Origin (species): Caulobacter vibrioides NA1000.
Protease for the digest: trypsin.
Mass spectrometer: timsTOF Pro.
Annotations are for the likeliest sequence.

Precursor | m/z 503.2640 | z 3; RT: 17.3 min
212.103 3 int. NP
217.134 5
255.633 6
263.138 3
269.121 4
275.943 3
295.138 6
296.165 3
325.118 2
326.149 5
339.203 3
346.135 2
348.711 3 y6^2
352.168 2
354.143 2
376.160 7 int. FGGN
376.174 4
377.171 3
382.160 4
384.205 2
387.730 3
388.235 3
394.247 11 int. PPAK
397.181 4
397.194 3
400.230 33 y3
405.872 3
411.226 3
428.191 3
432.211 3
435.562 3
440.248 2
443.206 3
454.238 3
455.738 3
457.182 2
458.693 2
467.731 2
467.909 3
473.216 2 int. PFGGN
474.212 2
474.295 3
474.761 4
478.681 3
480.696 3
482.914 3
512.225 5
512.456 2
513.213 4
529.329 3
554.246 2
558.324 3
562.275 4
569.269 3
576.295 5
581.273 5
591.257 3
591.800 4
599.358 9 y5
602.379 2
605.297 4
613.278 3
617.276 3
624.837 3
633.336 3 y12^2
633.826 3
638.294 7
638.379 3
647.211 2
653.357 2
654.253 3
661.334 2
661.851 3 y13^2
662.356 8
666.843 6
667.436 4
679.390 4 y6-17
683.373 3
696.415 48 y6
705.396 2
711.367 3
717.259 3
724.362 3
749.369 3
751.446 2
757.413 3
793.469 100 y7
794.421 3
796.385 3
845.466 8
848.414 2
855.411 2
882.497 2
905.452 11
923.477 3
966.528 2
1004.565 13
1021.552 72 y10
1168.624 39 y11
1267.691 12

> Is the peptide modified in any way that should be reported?
No, none to report.

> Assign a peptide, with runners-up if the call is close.
ANGPFGGNPPAKPQR (confidence 99%)

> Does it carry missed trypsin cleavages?
There are none.

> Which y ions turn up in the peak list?
y3, y5, y6, y7, y10, y11, y12 and y13.